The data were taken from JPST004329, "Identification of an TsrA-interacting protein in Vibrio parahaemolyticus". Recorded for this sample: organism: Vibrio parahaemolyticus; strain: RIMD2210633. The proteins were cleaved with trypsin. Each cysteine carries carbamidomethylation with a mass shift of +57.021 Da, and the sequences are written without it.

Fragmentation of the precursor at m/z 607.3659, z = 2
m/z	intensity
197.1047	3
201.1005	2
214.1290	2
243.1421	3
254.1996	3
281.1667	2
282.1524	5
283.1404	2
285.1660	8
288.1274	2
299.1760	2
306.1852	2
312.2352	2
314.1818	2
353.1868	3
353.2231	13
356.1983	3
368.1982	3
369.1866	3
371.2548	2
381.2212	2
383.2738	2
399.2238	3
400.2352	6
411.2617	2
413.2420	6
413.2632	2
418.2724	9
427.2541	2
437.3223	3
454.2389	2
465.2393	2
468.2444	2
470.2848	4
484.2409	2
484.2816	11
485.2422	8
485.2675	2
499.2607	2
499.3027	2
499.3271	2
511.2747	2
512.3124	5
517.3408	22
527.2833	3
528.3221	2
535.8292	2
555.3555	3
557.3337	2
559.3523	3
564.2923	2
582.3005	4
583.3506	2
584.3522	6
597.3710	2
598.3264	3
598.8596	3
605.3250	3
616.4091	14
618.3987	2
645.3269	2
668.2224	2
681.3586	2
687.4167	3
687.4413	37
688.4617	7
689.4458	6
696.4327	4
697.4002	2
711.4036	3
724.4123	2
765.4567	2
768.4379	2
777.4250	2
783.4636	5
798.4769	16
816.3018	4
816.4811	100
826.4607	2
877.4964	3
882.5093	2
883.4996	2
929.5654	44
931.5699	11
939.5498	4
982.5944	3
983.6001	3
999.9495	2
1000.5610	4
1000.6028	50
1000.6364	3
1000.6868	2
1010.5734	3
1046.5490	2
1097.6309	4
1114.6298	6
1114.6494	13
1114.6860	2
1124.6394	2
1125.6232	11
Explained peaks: y8 = 816.4811 | y10 = 1000.6028 | y9 = 929.5654 | y7 = 687.4413 | y5 = 517.3408 | y8-H2O = 798.4769 | y6 = 616.4091 | y11 = 1114.6494 | y4 = 418.2724 | int. LEAV = 413.2420 | y8-NH3++ = 400.2352 | y11-NH3 = 1097.6309 | b6 = 598.3264 | prec-NH3++ = 598.8596 | b5 = 527.2833 | y10-H2O isotope = 983.6001 | int. EAVV = 399.2238 | y10-H2O = 982.5944 | y5-H2O = 499.3271 | b7 = 697.4002
Putative peptide: VNALEAVVIASK - about even, 50% or VNALEAVVLASK - about even, 50%